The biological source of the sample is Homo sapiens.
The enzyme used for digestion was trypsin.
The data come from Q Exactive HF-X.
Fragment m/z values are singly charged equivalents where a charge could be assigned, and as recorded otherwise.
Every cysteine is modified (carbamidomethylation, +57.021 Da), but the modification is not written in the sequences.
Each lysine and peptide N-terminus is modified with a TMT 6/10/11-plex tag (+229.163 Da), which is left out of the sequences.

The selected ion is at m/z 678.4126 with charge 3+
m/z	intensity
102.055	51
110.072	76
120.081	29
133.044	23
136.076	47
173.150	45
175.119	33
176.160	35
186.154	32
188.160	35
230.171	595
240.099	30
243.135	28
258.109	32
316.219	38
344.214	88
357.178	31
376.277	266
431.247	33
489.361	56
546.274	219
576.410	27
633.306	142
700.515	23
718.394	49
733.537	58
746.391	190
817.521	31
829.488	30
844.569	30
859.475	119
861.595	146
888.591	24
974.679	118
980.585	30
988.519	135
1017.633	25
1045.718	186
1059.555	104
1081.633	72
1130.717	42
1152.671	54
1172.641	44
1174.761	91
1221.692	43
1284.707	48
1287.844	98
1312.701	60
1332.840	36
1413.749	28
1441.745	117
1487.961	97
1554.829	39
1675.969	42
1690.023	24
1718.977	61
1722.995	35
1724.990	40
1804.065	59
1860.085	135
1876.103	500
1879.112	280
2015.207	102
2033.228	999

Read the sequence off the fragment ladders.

The 3+ precursor at m/z 678.4126 corresponds to a neutral mass of 2032.216 Da.

y series, C-terminal residue first, counted from water plus a proton (19.018):
y1 376.277: +357.259 = K(+229.16)
y2 733.537: +357.260 = K(+229.16)
y3 861.595: +128.058 = Q
y4 974.679: +113.084 = L/I
y5 1045.718: +71.039 = A
y6 1174.761: +129.043 = E
y7 1287.844: +113.083 = L/I
y9 1487.961: +200.117 = a gap consistent with L/I + S, or T + V
y11 1690.023: +202.062 = a gap consistent with A + M, or D + S
The last y ion falls 343.20 short of MH+, which corresponds to N with the terminal +229.16

b-ion series, N-terminus onward, starting at 1.007 (a proton):
b1 344.214: +343.207 = N with the terminal +229.16
b2 431.247: +87.033 = S
b3 546.274: +115.027 = D
b4 633.306: +87.032 = S
b5 746.391: +113.085 = L/I
b6 859.475: +113.084 = L/I
b7 988.519: +129.044 = E
b8 1059.555: +71.036 = A
b9 1172.641: +113.086 = L/I
Step from the final b ion to the whole peptide (MH+ - H2O): 842.57 = an unread stretch

Answer: the peptide is NSDSILEAIQKK, with calculated mass 2032.214 Da. These steps cannot tell L from I.

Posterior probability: 0.99
Fragment matches:
- 102.06: imm(E)
- 230.17: whole tag
- 316.22: a1
- 344.21: b1
- 376.28: y1
- 431.25: b2
- 546.27: b3
- 633.31: b4
- 718.39: a5
- 733.54: y2
- 746.39: b5
- 829.49: b11 2+
- 844.57: y3-NH3
- 859.48: b6
- 861.60: y3
- 974.68: y4
- 988.52: b7
- 1045.72: y5
- 1059.56: b8
- 1172.64: b9
- 1174.76: y6
- 1287.84: y7
- 1487.96: y9
- 1690.02: y11
- 2033.23: parent